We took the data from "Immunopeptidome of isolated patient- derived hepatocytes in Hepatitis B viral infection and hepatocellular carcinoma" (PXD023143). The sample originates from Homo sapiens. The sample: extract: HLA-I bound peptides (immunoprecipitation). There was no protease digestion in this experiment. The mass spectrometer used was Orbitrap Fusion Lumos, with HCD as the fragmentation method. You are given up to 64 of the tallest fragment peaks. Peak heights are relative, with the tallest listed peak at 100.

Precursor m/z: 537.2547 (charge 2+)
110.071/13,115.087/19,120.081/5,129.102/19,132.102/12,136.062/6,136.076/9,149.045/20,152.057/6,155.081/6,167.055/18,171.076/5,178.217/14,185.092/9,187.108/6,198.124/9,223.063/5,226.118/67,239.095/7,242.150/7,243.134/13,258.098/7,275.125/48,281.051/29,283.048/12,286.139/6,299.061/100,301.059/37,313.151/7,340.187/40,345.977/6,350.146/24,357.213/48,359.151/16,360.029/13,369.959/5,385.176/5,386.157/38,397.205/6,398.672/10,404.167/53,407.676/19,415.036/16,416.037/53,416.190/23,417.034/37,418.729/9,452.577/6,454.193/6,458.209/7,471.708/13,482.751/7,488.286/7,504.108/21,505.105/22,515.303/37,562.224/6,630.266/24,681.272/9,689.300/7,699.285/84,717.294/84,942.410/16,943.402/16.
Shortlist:
1) HHEPESPQL [99%]
Formula: C46H68N14O16
Error: +1.0 ppm
Backbone bonds with an ion: 6 of 8
Protein's organism: Homo sapiens
Neutral mass: 1072.495 Da
Ions assigned:
imm H: 110.071
y1: 132.102
internal SP: 185.092
internal PQ-CO: 198.124
internal PQ: 226.118
y2-H2O: 242.150
y2-NH3: 243.134
b2: 275.125
internal SPQ: 313.151
y3-NH3: 340.187
b6-H2O++: 350.146
y3: 357.213
b6++: 359.151
b3-H2O: 386.157
b7-H2O++: 398.672
b3: 404.167
b7++: 407.676
b8++: 471.708
b5: 630.266
a6: 689.300
b6-H2O: 699.285
b6: 717.294
b8: 942.410